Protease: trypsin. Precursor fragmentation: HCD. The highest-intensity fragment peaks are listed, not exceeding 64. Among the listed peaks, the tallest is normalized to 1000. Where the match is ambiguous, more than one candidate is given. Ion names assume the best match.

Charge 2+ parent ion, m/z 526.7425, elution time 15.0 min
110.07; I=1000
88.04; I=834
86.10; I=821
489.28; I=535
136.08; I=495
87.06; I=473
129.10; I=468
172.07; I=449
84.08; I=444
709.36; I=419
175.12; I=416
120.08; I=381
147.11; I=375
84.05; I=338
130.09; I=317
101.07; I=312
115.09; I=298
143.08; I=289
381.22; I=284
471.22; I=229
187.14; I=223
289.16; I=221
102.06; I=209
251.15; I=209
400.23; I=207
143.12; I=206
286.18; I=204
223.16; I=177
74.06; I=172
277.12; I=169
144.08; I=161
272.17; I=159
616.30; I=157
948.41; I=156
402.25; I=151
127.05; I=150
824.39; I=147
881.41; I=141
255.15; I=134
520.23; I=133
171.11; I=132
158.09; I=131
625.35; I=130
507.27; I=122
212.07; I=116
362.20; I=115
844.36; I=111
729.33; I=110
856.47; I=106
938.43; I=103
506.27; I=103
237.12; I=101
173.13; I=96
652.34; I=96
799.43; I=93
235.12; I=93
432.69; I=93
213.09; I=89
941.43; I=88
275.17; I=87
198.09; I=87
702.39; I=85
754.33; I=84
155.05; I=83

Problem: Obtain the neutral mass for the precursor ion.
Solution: The neutral mass is 1051.470 Da, from (m/z − 1.00728) × 2.

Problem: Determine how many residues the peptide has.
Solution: 10 residues long.

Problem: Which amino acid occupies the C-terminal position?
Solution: Residue: arginine (R).

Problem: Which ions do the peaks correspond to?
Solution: y1 +R 175.12; y2 +N 289.16; y3 +I 402.25; y4 +S 489.28; y5 +Y 652.34; y6 +G 709.36; y7 +D 824.39; y8 +G 881.41; y9 +G 938.43; b2 +NG 172.07; y1-NH3 158.09; y8-NH3(2+) 432.69; b2-NH3 155.05; b3-NH3 212.07; a1 87.06; a2 144.08; immonium L/I 86.10; immonium D 88.04; immonium Y 136.08

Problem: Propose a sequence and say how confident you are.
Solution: NGGDGYSINR
Match confidence: very strong

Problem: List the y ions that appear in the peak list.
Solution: y1, y2, y3, y4, y5, y6, y7, y8 and y9.

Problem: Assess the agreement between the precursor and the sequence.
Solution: The theoretical value, m/z 526.7414, yields a relative error of +2.1 ppm.

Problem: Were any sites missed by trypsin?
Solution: Zero missed sites.